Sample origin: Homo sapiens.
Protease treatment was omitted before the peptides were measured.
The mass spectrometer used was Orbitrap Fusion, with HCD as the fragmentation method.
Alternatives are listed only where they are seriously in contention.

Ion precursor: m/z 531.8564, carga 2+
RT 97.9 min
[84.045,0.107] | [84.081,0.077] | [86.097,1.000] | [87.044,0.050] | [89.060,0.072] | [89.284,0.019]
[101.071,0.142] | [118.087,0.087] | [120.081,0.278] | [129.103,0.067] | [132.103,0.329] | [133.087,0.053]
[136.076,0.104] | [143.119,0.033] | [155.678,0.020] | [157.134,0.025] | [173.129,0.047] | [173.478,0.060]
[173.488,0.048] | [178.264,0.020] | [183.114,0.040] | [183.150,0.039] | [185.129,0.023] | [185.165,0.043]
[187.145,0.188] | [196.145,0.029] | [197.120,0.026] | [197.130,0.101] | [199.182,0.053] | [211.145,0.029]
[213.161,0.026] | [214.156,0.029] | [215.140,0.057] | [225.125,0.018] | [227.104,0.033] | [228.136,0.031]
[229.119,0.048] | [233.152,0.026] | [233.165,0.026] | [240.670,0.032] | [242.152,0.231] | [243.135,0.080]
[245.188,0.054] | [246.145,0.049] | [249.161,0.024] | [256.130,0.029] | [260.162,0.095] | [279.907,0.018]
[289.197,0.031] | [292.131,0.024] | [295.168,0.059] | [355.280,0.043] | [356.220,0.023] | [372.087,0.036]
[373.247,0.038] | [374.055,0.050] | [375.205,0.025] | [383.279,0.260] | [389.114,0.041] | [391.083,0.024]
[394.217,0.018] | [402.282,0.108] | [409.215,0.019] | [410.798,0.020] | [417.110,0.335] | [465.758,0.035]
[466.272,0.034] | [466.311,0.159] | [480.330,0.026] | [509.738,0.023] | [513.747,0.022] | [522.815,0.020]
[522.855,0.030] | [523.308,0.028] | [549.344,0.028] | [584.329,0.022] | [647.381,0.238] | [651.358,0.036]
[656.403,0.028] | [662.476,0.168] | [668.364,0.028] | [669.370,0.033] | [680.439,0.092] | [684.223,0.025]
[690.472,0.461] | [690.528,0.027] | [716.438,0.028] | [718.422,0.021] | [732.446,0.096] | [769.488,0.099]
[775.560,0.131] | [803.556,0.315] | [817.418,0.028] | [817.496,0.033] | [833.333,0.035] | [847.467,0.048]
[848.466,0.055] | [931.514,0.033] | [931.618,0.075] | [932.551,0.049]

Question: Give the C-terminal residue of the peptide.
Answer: L/I = leucine or isoleucine.

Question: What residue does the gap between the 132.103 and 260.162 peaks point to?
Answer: The gap amounts to 128.059; the matching residue is glutamine (Q) at residue mass 128.059.

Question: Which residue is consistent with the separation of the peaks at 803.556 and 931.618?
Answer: A residue mass of 128.059, that of glutamine (Q), matches the observed gap of 128.062.

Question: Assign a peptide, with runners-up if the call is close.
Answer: RLLPPLLQI (0.99)

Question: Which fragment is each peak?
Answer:
- immonium Q-NH3, 84.05
- immonium L/I, 86.10
- immonium Q, 101.07
- y(1), 132.10
- int LP-CO, 183.15
- int LP, 211.15
- b(4) 2+, 240.67
- y(2)-H2O, 242.15
- y(2)-NH3, 243.14
- y(2), 260.16
- b(5) 2+, 289.20
- a(3), 355.28
- y(3)-NH3, 356.22
- y(3), 373.25
- b(3), 383.28
- b(7) 2+, 402.28
- b(8) 2+, 466.31
- b(4), 480.33
- precursor-H2O 2+, 522.86
- int PPLLQ, 549.34
- a(6), 662.48
- y(6), 680.44
- b(6), 690.47
- a(7), 775.56
- b(7), 803.56
- b(8), 931.62

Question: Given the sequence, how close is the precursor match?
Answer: m/z (calc) = 531.8553; error = +2.0 ppm.

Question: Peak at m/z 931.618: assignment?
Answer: Peak m/z 931.618 -> b(8): the first 8 residues (RLLPPLLQ), charge 1+.

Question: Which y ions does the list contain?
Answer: y1, y2, y3 and y6.